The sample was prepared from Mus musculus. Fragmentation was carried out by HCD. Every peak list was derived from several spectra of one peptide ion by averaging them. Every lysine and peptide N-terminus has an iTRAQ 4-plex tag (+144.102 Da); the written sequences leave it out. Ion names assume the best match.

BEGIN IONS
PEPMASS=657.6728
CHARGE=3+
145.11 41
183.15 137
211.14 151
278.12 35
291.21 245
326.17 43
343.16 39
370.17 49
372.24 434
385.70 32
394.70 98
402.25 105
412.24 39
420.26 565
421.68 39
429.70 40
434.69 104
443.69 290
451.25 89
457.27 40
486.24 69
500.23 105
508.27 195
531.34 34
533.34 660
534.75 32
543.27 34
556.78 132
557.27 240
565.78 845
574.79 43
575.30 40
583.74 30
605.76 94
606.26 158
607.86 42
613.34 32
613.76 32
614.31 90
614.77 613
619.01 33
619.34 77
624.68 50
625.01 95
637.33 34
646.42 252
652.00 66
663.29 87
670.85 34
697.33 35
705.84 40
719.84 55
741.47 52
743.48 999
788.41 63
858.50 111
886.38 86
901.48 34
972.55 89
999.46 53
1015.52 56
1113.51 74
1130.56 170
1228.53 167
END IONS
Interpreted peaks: [(291.21, "y1"), (420.26, "y2"), (533.34, "y3"), (646.42, "y4"), (743.48, "y5"), (372.24, "y5^2"), (858.50, "y6"), (972.55, "y7"), (278.12, "b3^2"), (886.38, "b6"), (443.69, "b6^2"), (999.46, "b7"), (500.23, "b7^2"), (1113.51, "b8"), (1228.53, "b9"), (614.77, "b9^2"), (663.29, "b10^2"), (719.84, "b11^2"), (402.25, "y2-18"), (457.27, "b3-98"), (370.17, "b5-18^2"), (788.41, "b6-98"), (394.70, "b6-98^2"), (434.69, "b6-18^2"), (901.48, "b7-98"), (451.25, "b7-98^2"), (1015.52, "b8-98"), (508.27, "b8-98^2"), (1130.56, "b9-98"), (565.78, "b9-98^2"), (605.76, "b9-18^2"), (606.26, "b9-17^2"), (670.85, "b11-98^2"), (625.01, "prec-98^3"), (652.00, "prec-17^3"), (183.15, "int. PL-28"), (211.14, "int. PL"), (326.17, "int. DPL"), (343.16, "int. LND"), (145.11, "tag ion")]
ID: SRS(ph)TTELNDPLIEK, 50%; or S(ph)RSTTELNDPLIEK, 25%; or SRSTT(ph)ELNDPLIEK, 10%; or SRST(ph)TELNDPLIEK, 10%
Same sequence; the site is what is uncertain.